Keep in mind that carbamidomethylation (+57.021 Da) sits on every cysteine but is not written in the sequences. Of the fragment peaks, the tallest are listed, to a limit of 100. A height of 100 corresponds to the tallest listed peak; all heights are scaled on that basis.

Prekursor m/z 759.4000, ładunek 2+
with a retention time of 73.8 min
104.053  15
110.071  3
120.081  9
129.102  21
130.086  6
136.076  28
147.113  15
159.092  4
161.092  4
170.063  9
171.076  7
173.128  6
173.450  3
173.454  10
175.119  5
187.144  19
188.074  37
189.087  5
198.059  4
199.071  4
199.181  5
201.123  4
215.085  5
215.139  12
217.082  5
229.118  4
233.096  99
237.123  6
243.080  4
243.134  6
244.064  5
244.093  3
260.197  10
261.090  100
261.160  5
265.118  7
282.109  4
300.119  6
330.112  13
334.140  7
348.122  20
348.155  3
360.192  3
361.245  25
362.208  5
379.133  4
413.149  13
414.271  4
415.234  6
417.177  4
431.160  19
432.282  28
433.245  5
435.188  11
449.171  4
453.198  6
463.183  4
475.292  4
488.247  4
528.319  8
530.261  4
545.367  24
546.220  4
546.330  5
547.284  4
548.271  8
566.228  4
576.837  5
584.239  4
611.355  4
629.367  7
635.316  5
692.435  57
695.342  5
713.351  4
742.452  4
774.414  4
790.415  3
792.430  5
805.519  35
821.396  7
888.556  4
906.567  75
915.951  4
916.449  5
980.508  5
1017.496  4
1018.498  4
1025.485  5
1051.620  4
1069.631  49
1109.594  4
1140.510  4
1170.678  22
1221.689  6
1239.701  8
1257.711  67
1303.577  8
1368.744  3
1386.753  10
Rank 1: MESTYTIFLATLK [99%]
Mods: none
Chemical formula: C70H112N14O21S
Calculated mass: 1516.7847 Da
Mass error: +0.5 ppm
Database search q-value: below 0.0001
Organism: Sulfurospirillum multivorans
Stretches of unproven order: none
Explained peaks:
y1 147.113
y2 260.197
y3 361.245
y4 432.282
y5 545.367
y6 692.435
y7 805.519
y8 906.567
y9 1069.631
y10 1170.678
y11 1257.711
y12 1386.753
b2 261.090
b3 348.122
b4 449.171
y1-H2O 129.102
y1-NH3 130.086
y4-H2O 414.271
y8-H2O 888.556
y9-H2O 1051.620
y10-H2O²⁺ 576.837
y11-H2O 1239.701
y12-H2O 1368.744
b2-H2O 243.080
b3-H2O 330.112
b4-H2O 431.160
a2 233.096
internal ST-CO 161.092
internal ST-H2O 171.076
internal TI-CO 187.144
internal ST 189.087
internal ES-H2O 199.071
internal TI 215.139
internal ES 217.082
internal TY-CO 237.123
internal IF 261.160
internal TY 265.118
internal TIF 362.208
internal FLAT 433.245
internal STYT 453.198
internal TIFL 475.292
immonium M 104.053
immonium F 120.081
immonium Y 136.076

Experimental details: Organisms in this study: Sulfurospirillum multivorans and Sulfurospirillum cavolei NBRC 109482. Sample details: material: cells; extract: crude extract, short SDS gel cleanup. Protease for the digest: trypsin. Instrument and fragmentation method: Orbitrap Fusion, HCD.